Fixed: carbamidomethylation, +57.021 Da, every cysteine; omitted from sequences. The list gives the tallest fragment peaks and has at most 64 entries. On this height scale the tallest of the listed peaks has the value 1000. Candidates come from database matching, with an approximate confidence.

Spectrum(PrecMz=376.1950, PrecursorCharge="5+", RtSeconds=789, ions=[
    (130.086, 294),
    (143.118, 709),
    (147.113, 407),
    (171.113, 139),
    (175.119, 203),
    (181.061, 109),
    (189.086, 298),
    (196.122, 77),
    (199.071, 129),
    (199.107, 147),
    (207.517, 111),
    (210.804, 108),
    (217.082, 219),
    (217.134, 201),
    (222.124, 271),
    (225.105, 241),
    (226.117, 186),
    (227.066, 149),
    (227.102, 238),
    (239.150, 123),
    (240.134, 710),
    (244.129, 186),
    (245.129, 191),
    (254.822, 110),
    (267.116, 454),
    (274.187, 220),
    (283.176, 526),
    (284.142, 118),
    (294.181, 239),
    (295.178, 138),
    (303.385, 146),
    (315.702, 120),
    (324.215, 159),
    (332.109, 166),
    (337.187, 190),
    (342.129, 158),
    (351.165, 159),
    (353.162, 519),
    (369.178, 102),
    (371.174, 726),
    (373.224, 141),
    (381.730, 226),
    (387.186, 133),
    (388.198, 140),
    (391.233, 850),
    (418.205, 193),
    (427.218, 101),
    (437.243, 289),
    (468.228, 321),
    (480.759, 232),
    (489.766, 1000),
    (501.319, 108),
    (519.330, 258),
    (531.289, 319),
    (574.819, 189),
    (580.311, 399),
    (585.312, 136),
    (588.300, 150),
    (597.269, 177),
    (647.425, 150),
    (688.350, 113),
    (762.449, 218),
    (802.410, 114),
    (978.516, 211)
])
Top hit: unassigned

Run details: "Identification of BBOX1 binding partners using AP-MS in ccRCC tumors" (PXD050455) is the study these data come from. Species of origin: Homo sapiens. Recorded for this sample: material: cell-derived xenograft tumor; extract: HA-agarose immunoprecipitate, tryptic digest. Proteolysis was carried out with trypsin. The instrument in this experiment was Q Exactive HF; ions were fragmented by HCD.